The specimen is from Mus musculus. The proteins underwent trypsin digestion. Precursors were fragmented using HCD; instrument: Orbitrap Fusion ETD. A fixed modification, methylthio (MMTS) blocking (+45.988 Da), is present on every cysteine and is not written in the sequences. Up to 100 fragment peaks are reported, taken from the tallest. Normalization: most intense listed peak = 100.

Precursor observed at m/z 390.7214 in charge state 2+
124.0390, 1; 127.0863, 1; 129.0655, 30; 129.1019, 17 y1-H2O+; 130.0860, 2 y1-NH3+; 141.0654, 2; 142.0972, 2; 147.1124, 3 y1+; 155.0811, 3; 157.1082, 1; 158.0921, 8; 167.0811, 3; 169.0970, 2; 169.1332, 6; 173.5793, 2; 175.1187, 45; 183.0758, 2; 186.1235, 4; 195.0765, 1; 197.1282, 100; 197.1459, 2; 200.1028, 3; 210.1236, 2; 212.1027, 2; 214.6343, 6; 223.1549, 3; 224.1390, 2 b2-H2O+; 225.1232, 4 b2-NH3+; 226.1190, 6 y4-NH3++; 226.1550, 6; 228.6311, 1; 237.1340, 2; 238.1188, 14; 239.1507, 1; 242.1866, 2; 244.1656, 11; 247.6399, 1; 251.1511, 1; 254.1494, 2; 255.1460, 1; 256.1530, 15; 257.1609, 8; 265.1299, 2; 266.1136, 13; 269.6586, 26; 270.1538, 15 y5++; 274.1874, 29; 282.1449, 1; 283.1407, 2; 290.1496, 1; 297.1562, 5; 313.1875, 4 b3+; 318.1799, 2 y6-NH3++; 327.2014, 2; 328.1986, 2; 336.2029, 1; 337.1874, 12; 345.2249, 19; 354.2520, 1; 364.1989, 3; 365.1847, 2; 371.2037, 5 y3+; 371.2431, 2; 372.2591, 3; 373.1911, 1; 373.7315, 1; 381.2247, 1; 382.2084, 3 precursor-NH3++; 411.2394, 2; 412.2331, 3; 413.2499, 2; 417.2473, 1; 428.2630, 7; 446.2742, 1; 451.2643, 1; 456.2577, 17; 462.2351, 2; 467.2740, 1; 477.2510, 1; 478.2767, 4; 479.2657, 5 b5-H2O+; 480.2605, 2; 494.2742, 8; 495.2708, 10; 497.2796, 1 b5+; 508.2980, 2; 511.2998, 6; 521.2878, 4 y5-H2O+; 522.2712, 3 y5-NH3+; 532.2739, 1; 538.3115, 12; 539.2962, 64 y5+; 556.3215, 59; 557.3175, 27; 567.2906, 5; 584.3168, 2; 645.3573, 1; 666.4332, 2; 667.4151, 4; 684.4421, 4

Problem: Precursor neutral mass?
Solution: 779.428 Da = 2 × (m/z − 1.00728).

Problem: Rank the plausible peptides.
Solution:
- QLAPSHK, probability 0.95

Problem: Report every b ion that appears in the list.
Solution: b3 and b5.

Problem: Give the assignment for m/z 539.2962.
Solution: That's y5+ at m/z 539.2962, in other words the last 5 residues (APSHK), charge 1+.

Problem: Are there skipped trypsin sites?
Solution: Count: 0.

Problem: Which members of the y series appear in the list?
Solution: y1, y3 and y5.